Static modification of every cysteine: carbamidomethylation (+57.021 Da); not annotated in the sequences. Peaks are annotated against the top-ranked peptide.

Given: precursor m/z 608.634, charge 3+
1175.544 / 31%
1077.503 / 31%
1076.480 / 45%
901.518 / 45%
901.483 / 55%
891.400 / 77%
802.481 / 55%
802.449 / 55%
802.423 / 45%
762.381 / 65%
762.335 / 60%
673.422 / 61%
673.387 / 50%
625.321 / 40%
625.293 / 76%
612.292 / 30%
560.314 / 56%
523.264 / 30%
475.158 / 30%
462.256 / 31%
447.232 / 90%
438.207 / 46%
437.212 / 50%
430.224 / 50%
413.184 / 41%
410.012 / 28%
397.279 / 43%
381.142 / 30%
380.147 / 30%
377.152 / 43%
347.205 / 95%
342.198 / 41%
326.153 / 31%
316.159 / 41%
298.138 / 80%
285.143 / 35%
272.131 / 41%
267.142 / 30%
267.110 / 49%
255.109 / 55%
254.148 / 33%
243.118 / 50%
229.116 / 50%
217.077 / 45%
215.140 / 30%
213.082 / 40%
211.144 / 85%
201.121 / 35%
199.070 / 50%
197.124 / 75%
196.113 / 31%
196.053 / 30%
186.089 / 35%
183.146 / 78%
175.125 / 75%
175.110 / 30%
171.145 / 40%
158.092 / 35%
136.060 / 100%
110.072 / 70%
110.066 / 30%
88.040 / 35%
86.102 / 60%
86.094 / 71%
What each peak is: 347.205: y3 +TAR, 625.293: y5 +YD, 891.400: y7 +EH, 1076.480: y9 +GQ, 1175.544: y10 +V, 437.212: b4, 158.092: y1-NH3, 86.094: imm. L/I, 88.040: imm. D, 110.072: imm. H
Possible sequences: {"(-17.03)-QLDPLVVGQEHYDTAR": 0.90}
Modifications: cyclisation to pyroglutamate on the N-terminus
Formula: C80H122N22O27
Matched intensity: 19%
Cleavages seen: 6 of 15
From protein: ATP synthase subunit beta (atpD, A6TG36)
Organism: Klebsiella pneumoniae
Observed mass: 1822.880 Da
Order taken from the database: Q1-P4, L5-V6, G8-Q9, E10-H11, Y12-D13, T14-R16

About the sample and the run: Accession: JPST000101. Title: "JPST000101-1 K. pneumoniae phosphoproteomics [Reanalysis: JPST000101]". The biological material was derived from Klebsiella pneumoniae. Sample conditions: extract: phosphopeptide enrichment. For digestion, trypsin was used. Data were collected on TripleTOF 5600.